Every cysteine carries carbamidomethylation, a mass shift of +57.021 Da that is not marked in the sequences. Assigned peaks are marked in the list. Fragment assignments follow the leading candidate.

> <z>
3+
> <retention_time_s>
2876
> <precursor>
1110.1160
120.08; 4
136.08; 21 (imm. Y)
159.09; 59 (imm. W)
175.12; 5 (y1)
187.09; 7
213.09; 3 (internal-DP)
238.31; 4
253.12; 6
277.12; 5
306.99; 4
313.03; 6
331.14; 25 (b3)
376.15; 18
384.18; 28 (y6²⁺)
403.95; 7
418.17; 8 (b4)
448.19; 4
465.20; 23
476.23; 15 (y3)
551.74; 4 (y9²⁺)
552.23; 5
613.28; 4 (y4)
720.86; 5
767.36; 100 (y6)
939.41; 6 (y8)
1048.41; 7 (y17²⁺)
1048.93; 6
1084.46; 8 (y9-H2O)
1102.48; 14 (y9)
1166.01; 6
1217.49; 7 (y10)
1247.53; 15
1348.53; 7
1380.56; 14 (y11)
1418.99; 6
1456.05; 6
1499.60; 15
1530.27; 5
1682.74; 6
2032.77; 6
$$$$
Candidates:
* SGWSSQSDYYASYYSSQYDYGDPGHWDR via the M+1 peak [uncertain, 45%]
* SGWSSQSDYYASYYSSQ[+0.9840]YDYGDPGHWDR [uncertain, 40%]
From protein: Protein transport protein Sec16A (SEC16A, O15027)
Protein positions: 1247-1274
Taxon: Homo sapiens
Neutral mass: 3327.326 Da (M+1 peak)

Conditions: Organism of origin: Homo sapiens. Protein digestion was performed with trypsin. Fragmentation by HCD.